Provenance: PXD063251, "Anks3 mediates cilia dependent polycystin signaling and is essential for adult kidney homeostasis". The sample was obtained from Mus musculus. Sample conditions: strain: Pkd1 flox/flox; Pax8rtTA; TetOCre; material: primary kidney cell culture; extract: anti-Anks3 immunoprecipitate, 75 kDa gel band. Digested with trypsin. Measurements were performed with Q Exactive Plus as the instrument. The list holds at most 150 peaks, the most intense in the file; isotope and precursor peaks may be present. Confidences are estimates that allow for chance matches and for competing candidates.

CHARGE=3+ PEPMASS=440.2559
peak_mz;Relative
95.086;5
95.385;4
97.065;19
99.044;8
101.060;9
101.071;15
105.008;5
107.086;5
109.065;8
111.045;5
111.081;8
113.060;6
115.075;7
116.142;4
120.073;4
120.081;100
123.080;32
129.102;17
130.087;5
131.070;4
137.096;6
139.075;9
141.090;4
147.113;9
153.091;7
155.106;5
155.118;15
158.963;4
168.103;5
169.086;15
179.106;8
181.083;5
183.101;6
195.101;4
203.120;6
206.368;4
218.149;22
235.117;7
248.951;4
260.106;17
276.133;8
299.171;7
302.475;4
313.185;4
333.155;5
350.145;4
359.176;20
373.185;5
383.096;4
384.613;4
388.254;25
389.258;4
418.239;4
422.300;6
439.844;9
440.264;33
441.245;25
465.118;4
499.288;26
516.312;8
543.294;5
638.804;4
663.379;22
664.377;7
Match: VMQLALFQGIAK - 0.99
Modified residues: none
Formula: C61H103N15O15S
Theoretical neutral mass: 1317.7479 Da
Mass error: -1.5 ppm
Explained intensity: 49%
Cleavages seen: 7 of 11
Protein: Peptidylprolyl isomerase domain and WD repeat-containing protein 1 (Ppwd1, Q8CEC6)
Organism: Mus musculus
Annotated peaks: 147.11 -> y1; 218.15 -> y2; 388.25 -> y4; 516.31 -> y5; 663.38 -> y6; 359.18 -> b3; 543.29 -> b5; 129.10 -> y1-18; 130.09 -> y1-17; 499.29 -> y5-17; 203.12 -> a2; 260.11 -> internal-MQ; 276.13 -> internal-FQ; 299.17 -> internal-QGI; 313.19 -> internal-QLA; 333.16 -> internal-FQG; 101.07 -> imm. Q; 120.08 -> imm. F; 389.26 -> y4+i; 664.38 -> y6+i